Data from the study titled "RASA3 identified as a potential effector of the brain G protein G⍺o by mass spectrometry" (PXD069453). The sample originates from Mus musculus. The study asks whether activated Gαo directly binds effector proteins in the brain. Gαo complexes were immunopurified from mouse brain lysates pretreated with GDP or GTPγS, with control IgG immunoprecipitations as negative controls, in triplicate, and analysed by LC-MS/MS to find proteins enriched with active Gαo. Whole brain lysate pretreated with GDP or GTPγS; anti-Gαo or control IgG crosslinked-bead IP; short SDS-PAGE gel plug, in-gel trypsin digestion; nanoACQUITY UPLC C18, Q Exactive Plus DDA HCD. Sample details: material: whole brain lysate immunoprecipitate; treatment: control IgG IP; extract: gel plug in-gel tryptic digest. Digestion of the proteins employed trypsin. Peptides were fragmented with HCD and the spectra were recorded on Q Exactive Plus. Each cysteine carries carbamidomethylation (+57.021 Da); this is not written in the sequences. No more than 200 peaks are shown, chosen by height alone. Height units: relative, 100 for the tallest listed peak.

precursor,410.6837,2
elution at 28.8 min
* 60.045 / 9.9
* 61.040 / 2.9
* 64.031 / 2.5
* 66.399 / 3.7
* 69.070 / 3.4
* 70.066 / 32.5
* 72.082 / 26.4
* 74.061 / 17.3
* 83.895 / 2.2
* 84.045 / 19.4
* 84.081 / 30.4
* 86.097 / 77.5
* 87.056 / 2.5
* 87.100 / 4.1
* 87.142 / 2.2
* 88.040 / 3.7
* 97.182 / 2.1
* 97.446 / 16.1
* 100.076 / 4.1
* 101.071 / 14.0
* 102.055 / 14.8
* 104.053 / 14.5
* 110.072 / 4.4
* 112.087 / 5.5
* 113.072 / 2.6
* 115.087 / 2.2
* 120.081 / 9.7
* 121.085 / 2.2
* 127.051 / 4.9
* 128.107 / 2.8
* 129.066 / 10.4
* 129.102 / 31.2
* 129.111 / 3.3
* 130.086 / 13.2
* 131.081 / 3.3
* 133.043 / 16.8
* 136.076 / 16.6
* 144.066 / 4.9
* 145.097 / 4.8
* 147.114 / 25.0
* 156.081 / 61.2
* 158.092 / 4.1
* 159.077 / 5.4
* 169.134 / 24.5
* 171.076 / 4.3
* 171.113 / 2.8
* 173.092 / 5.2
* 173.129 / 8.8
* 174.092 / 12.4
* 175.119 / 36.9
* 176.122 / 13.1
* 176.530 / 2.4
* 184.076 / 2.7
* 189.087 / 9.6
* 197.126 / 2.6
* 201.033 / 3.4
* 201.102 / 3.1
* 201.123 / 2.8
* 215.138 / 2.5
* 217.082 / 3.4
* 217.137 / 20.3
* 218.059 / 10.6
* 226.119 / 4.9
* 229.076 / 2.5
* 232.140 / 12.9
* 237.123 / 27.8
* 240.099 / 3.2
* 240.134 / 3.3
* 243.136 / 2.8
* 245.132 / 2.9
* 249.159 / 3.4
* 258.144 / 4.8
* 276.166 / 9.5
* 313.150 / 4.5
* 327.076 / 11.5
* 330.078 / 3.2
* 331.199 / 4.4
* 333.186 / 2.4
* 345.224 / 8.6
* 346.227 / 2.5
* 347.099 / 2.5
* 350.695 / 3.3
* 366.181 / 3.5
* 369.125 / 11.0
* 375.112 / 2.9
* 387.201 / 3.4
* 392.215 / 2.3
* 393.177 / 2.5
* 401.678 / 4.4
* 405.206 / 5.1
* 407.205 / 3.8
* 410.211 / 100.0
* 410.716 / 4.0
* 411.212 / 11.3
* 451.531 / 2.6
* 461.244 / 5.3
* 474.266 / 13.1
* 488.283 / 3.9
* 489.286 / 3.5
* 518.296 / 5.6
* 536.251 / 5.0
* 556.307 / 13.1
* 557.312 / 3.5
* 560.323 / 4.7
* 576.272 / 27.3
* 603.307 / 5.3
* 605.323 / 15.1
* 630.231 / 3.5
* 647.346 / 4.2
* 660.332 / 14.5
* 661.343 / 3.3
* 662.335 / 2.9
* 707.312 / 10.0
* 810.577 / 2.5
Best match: CGEELGR (0.99)
Modifications: only the fixed ones; Chemical formula: C31H53N11O13S; Calculated mass: 819.3545 Da; From protein: 26S proteasome non-ATPase regulatory subunit 8 (Psmd8, Q9CX56); Residues: 115-121; Taxon: Mus musculus; Neutral mass: 819.353 Da
Fragment annotation: 86.10: imm(L/I) | 175.12: y1 | 84.05: imm(E-H2O) | 133.04: a1 | 102.06: imm(E) | 660.33: y6 | 474.27: y4 | 232.14: y2 | 218.06: b2 | 345.22: y3 | 112.09: imm(R-NH3) | 603.31: y5 | 401.68: parent-H2O^2 | 158.09: y1-NH3 | 87.10: imm(L/I)+i | 346.23: y3+i | 347.10: b3